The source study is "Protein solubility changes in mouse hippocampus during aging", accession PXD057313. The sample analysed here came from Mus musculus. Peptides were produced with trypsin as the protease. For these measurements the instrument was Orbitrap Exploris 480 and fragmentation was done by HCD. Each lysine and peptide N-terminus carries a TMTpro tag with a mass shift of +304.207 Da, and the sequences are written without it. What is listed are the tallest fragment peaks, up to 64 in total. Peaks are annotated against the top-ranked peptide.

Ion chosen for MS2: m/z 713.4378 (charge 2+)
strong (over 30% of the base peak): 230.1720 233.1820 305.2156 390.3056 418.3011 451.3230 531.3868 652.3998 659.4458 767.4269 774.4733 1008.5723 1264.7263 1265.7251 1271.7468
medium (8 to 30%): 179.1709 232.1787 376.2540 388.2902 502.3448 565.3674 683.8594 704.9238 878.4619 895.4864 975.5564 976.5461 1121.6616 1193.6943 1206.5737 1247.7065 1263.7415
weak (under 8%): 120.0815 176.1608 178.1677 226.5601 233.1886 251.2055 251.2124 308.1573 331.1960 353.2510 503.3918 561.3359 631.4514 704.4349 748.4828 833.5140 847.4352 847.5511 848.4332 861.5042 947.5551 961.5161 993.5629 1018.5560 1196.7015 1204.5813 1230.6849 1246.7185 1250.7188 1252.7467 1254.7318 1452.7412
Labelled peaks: 451.32 = y1 | 565.37 = y2 | 652.40 = y3 | 767.43 = y4 | 895.49 = y5 | 1008.57 = y6 | 418.30 = b1 | 531.39 = b2 | 659.45 = b3 | 774.47 = b4 | 861.50 = b5 | 975.56 = b6 | 878.46 = y5-NH3 | 390.31 = a1 | 503.39 = a2 | 631.45 = a3 | 833.51 = a5 | 947.56 = a6 | 704.43 = prec-H2O++ | 704.92 = prec-NH3++ | 305.22 = whole tag
Rank 1: IIQDSNK - 99%
Elemental formula: C50[13C]14H110N12[15N]4O19; Precursor error: +8.8 ppm; Bonds covered: 6 of 6; Protein: Dedicator of cytokinesis protein 10 (Dock10, Q8BZN6); Species: Mus musculus; Neutral mass: 1424.861 Da